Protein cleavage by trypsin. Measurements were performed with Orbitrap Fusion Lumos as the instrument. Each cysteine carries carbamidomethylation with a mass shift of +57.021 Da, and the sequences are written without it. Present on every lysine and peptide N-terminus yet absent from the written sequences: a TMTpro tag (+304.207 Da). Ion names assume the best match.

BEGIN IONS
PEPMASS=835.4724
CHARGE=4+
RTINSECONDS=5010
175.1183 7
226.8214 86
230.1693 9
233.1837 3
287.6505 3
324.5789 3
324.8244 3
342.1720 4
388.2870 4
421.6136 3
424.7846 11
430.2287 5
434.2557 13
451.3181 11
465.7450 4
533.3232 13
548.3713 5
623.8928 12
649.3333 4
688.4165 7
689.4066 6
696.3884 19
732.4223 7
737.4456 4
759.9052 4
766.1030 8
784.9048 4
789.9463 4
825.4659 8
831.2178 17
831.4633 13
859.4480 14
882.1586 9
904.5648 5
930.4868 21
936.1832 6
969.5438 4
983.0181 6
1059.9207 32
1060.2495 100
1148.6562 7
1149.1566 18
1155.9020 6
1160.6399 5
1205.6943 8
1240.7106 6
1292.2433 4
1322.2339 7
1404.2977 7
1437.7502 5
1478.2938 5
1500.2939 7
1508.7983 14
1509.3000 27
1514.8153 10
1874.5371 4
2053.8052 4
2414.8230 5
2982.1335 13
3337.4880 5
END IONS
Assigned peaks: 175.1183: y1 +R, 424.7846: y4 2+ +QLK, 623.8928: y8 2+, 688.4165: y9 2+ +E, 904.5648: y10 2+ +K, 689.4066: y12 3+ +EE, 732.4223: y13 3+ +E, 1148.6562: y14 2+ +T, 766.1030: y14 3+, 1240.7106: y16 2+ +AL, 1322.2339: y17 2+ +Y, 936.1832: y18 3+ +Y, 434.2557: b1 +E, 533.3232: b2 +V, 696.3884: b3 +Y, 859.4480: b4 +Y, 930.4868: b5 +A, 831.2178: prec-NH3 4+, 831.4633: prec-NH3 4+ isotope, 1149.1566: y14 2+ isotope
Top candidate: EVYYALTEEEKEGVLEQLKR
Probability: 99%
Also possible: -
Molecular formula: C132[13C]21H247N29[15N]6O46
Monoisotopic mass: 3337.8591 Da
Precursor mass error: +0.4 ppm
Bond coverage: 13 of 19
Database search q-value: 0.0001